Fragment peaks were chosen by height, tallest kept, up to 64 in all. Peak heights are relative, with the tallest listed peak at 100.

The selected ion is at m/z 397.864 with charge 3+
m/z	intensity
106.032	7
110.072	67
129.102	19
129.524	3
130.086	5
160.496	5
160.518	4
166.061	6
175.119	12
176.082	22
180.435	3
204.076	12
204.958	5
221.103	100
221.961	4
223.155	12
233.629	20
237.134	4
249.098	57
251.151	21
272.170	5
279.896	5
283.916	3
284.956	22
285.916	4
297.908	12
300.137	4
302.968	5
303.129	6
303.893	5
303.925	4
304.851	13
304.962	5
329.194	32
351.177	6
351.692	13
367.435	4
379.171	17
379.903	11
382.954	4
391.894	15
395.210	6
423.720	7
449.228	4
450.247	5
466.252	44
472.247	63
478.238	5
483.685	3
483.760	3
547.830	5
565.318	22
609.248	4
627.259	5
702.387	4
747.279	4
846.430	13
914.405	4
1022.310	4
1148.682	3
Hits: {"[Gln->pyro-Glu]-QHPGSHVHGPR": 0.99}
Monoisotopic mass: 1190.5693 Da | Explained intensity: 63% | Bonds covered: 9 of 10 | From protein: ABHD16B (ABHD16B, Q9H3Z7) | Protein positions: 162-172 | Protein's organism: Homo sapiens | Measured neutral mass: 1190.570 Da
Peak assignments: y1 175.12 | y2 272.17 | y3 329.19 | y4 466.25 | y4^2 233.63 | y5 565.32 | y6 702.39 | y6^2 351.69 | y7^2 395.21 | y8 846.43 | y8^2 423.72 | y9^2 472.25 | b2 249.10 | b6 627.26 | y4-17 449.23 | b6-18 609.25 | a2 221.10 | HV internal 237.13 | HPGS internal 379.17 | PGSHV internal 478.24 | H immonium 110.07

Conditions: Sample species: Homo sapiens. Sample details: material: ejaculated spermatozoa. The protease here was trypsin. Fragmentation method: HCD.